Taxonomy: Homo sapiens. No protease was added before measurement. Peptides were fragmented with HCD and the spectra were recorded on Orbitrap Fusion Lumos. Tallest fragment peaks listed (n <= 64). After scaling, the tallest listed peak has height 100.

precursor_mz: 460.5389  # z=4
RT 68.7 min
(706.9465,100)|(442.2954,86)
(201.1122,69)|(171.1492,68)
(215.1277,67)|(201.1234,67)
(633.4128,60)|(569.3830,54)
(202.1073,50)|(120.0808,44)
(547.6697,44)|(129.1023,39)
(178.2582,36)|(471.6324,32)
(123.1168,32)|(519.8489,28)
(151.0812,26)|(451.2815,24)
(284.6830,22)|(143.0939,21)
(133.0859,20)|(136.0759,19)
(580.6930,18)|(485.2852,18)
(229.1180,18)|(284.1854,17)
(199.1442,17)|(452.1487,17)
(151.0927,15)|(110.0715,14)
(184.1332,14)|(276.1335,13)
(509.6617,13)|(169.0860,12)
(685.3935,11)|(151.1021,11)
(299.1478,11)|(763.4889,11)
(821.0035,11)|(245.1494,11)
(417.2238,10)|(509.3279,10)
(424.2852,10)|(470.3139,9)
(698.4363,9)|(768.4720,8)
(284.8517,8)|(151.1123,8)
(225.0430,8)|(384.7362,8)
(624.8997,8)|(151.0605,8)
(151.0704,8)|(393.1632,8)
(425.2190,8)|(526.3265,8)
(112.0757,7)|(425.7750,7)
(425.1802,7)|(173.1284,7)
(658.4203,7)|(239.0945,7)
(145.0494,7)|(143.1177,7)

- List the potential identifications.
  VVDIFQVVKALRKARP
Conf.: near certain, 99%

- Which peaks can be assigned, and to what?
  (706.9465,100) [y12^2]|(442.2954,86) [none]
(201.1122,69) [none]|(171.1492,68) [a2]
(215.1277,67) [none]|(201.1234,67) [none]
(633.4128,60) [y11^2]|(569.3830,54) [y10^2]
(202.1073,50) [none]|(120.0808,44) [imm F]
(547.6697,44) [y14^3]|(129.1023,39) [none]
(178.2582,36) [none]|(471.6324,32) [y12^3]
(123.1168,32) [none]|(519.8489,28) [y9^2]
(151.0812,26) [none]|(451.2815,24) [none]
(284.6830,22) [none]|(143.0939,21) [none]
(133.0859,20) [none]|(136.0759,19) [none]
(580.6930,18) [y15^3]|(485.2852,18) [none]
(229.1180,18) [none]|(284.1854,17) [none]
(199.1442,17) [b2]|(452.1487,17) [none]
(151.0927,15) [none]|(110.0715,14) [none]
(184.1332,14) [none]|(276.1335,13) [none]
(509.6617,13) [y13^3 M+1]|(169.0860,12) [none]
(685.3935,11) [none]|(151.1021,11) [none]
(299.1478,11) [none]|(763.4889,11) [y13^2]
(821.0035,11) [y14^2]|(245.1494,11) [none]
(417.2238,10) [none]|(509.3279,10) [y13^3]
(424.2852,10) [none]|(470.3139,9) [y8^2]
(698.4363,9) [y12-17^2]|(768.4720,8) [none]
(284.8517,8) [none]|(151.1123,8) [none]
(225.0430,8) [none]|(384.7362,8) [none]
(624.8997,8) [y11-17^2]|(151.0605,8) [none]
(151.0704,8) [none]|(393.1632,8) [none]
(425.2190,8) [none]|(526.3265,8) [none]
(112.0757,7) [none]|(425.7750,7) [none]
(425.1802,7) [none]|(173.1284,7) [none]
(658.4203,7) [none]|(239.0945,7) [none]
(145.0494,7) [none]|(143.1177,7) [none]

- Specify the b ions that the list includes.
  b2.

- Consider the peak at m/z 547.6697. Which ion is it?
  The signal at m/z 547.6697 is annotated y14^3: the last 14 residues (DIFQVVKALRKARP), charge 3+.

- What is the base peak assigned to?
  m/z: 706.9465 | Ion: y12^2 | Description: the last 12 residues (FQVVKALRKARP), charge 2+

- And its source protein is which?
  Receptor-type tyrosine-protein phosphatase C (PTPRC, P08575), residues 1194 to 1209.